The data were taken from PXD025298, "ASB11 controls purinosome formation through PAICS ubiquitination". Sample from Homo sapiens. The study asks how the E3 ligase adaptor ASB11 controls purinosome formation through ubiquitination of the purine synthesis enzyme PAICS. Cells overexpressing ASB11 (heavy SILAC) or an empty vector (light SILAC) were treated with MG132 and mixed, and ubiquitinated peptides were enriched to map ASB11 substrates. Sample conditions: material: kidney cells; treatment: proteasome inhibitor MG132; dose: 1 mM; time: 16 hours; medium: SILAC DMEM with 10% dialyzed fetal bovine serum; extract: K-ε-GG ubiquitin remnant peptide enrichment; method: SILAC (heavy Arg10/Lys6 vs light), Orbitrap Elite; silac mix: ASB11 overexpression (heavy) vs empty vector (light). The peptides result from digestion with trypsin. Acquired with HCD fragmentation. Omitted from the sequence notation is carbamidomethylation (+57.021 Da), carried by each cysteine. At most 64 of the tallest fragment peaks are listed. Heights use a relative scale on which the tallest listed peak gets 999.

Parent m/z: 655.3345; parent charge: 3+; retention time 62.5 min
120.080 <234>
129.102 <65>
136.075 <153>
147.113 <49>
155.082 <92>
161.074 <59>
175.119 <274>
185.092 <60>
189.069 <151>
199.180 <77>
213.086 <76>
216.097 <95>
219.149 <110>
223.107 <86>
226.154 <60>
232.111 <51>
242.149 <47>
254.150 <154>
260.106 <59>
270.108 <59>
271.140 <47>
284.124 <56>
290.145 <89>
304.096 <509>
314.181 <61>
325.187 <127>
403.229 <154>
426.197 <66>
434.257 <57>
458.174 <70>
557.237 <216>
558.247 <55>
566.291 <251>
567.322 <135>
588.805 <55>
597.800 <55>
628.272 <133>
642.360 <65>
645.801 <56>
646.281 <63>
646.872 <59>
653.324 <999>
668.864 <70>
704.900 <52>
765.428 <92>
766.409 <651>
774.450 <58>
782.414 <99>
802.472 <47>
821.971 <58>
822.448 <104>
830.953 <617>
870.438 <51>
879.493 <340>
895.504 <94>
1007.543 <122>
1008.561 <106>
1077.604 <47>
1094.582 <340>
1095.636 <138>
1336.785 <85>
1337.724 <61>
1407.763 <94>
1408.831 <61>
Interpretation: MGDPGVAK(gg)SQLLSYIDR
Estimated confidence: confident, 99%
Formula: C84H138N24O28S | Precursor mass error: -0.8 ppm | Share of listed intensity explained: 74% | Bond coverage: 14 of 16 | Protein: DNA replication licensing factor MCM7 (MCM7, P33993) | Location: 380-396 | Protein's organism: Homo sapiens | Measured neutral mass: 1962.982 Da | Termini: one end was not made by the enzyme | Residues the ladder does not order: M1-G2, P4-G5
Fragment assignments:
175.12	y(1)
290.15	y(2)
403.23	y(3)
566.29	y(4)
653.32	y(5)
766.41	y(6)
879.49	y(7)
1007.54	y(8)
1094.58	y(9)
668.86	y(10) 2+
1407.76	y(11)
830.95	y(14) 2+
189.07	b(2)
304.10	b(3)
458.17	b(5)
557.24	b(6)
628.27	b(7)
822.45	y(14)-NH3 2+
161.07	a(2)
155.08	PG internal
185.09	DP-CO internal
213.09	DP internal
216.10	SQ internal
242.15	QL internal
254.15	PGV internal
270.11	GDP internal
314.18	AK(gg) internal
325.19	PGVA internal
567.32	PGVAK(gg) internal
136.08	immonium Y
558.25	b(6) isotope
1008.56	y(8) isotope